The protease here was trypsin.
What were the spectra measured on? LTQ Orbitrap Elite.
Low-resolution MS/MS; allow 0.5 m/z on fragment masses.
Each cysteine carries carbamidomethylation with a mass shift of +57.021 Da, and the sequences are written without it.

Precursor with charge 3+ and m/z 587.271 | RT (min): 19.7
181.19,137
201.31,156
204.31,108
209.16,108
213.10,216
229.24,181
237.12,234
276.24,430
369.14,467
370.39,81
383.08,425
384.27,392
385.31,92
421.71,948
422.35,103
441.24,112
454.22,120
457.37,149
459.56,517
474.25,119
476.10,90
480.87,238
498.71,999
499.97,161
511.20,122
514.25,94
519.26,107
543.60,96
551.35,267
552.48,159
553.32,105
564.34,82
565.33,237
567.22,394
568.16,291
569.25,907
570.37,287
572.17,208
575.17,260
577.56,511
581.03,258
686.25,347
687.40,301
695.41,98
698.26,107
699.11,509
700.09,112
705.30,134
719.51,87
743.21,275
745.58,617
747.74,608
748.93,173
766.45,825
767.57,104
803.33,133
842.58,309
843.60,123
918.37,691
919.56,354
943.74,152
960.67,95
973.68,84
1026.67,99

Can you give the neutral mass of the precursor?
1758.791 Da, from (m/z − 1.00728) × 3.

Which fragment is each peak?
276.24 -> y2, 577.56 -> y5, 745.58 -> y7, 842.58 -> y8, 421.71 -> y8++, 457.37 -> y9++, 766.45 -> y14++, 229.24 -> b2, 719.51 -> b6, 918.37 -> b8, 743.21 -> b14++, 201.31 -> a2, 843.60 -> y8 13C, 919.56 -> b8 13C

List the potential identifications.
1. VECSDQKAPPAGEDTR	firm

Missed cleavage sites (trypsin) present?
Missed sites: 1, after K7.

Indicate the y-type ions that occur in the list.
y2, y5, y7, y8, y9 and y14.

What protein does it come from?
Tripartite motif-containing protein 72 (Trim72, Q1XH17), residues 311 to 326.